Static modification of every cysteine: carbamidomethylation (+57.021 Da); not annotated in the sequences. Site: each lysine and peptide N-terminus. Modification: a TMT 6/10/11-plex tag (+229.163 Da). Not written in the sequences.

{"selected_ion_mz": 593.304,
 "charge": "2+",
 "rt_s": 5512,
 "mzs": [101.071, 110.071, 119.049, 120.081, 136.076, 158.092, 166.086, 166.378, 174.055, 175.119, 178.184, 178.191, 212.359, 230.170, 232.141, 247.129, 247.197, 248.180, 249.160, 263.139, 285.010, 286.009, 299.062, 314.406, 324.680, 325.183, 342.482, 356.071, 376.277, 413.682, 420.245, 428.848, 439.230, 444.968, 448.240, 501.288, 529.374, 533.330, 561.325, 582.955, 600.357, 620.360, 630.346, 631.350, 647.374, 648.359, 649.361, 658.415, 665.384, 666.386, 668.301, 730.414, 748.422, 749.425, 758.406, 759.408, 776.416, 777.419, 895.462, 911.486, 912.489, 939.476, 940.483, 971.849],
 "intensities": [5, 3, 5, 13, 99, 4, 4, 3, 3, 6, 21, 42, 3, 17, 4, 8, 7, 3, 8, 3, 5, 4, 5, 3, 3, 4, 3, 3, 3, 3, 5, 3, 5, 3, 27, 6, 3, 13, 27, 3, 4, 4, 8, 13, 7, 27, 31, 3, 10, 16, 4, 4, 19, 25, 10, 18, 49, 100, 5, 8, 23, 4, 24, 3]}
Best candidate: W[Dioxidation]LSQYID [probable]
PTMs: dioxidation on W1
Calculated monoisotopic mass: 1184.5916 Da
Explained intensity: 41%
Bond coverage: 5 of 6
Source protein: Small COPII coat GTPase SAR1A (SAR1A, Q9NR31)
Taxon: Homo sapiens
Residues the ladder does not order: I6-D7
What each peak is: {"immonium Y": 136.076, "b4": 776.416, "b2": 561.325, "b3": 648.359, "b1": 448.240, "a4": 748.422, "cleaved tag": 230.170, "a2": 533.330, "b4-18": 758.406, "y2": 247.129, "b3-18": 630.346, "a5": 911.486, "immonium Q": 101.071, "a1": 420.245, "a3": 620.360, "b5": 939.476}

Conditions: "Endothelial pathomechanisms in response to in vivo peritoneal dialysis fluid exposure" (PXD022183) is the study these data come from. Organism: Homo sapiens. Protein digestion was performed with trypsin. These are HCD spectra acquired on Q Exactive.